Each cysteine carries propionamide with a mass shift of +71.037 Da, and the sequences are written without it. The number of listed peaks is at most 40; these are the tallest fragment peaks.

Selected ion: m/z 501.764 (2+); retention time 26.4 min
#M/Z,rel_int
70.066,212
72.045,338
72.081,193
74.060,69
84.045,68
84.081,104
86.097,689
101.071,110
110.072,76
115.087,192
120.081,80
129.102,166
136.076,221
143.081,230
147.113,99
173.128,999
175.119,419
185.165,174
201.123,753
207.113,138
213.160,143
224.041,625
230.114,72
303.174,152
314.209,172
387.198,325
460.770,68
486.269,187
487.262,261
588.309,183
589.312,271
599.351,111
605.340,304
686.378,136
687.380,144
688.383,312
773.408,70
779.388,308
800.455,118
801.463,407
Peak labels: 86.097 [imm L/I], 175.119 [y_1+], 387.198 [y_3+], 143.081 [b_2+], 70.066 [imm P], 72.081 [imm V], 115.087 [a_2+], 486.269 [y_4+], 686.378 [y_6+], 599.351 [y_5+], 230.114 [b_3+], 773.408 [y_7+]
Match: AASSSLVPDR
Certainty: high
Intensity explained: 29% | Backbone bonds with an ion: 7 of 9 | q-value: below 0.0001 | Measured neutral mass: 1001.513 Da
Further peaks fit a co-eluting peptide: TVIVTPSQR/2 at m/z 500.79, with 201.123 [b_2+], 314.209 [b_3+], 487.262 [y_4+], 588.309 [y_5+], 687.380 [y_6+]

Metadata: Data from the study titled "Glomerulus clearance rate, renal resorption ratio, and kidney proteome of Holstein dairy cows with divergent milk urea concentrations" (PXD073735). The analysed material came from Bos taurus. Recorded for this sample: strain: German Holstein; material: kidney cortex and medulla; medium: total mixed ration, 15% crude protein. Cleaved with trypsin. The mass spectrometer was Q Exactive HF.